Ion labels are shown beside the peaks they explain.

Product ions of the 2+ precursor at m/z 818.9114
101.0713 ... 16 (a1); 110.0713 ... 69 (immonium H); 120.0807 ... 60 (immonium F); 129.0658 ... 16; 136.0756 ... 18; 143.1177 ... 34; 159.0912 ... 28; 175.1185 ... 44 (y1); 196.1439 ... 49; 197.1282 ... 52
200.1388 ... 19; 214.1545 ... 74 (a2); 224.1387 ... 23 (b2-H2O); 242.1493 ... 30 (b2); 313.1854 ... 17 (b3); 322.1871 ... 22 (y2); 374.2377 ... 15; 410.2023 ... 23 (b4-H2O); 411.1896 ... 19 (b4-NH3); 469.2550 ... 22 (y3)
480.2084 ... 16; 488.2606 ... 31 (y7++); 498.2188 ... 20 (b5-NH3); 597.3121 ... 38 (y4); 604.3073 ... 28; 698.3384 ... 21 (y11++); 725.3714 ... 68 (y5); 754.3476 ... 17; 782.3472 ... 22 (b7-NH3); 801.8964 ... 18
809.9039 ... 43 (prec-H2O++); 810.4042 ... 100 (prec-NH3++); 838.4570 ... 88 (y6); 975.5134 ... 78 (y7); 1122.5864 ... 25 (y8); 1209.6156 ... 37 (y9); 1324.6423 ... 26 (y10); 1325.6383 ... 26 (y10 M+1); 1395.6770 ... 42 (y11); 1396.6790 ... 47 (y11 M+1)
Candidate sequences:
1. QLADSFHLQQFFR, 99%
Modified residues: none
Formula: C76H109N21O20
Theoretical neutral mass: 1635.8158 Da
Mass error: -4.6 ppm
Share of listed intensity explained: 78%
Bond coverage: 11 of 12
From protein: Spectrin alpha chain, non-erythrocytic 1 (SPTAN1, Q13813)
Protein positions: 568-580
Taxon: Homo sapiens

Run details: The sample comes from Homo sapiens. Conditions of this sample: run type: fraction series; strain: HCCLM3; material: cells; health: hepatocellular carcinoma; method: Q Exactive, data-dependent LC-MS/MS. The fragmentation method was HCD.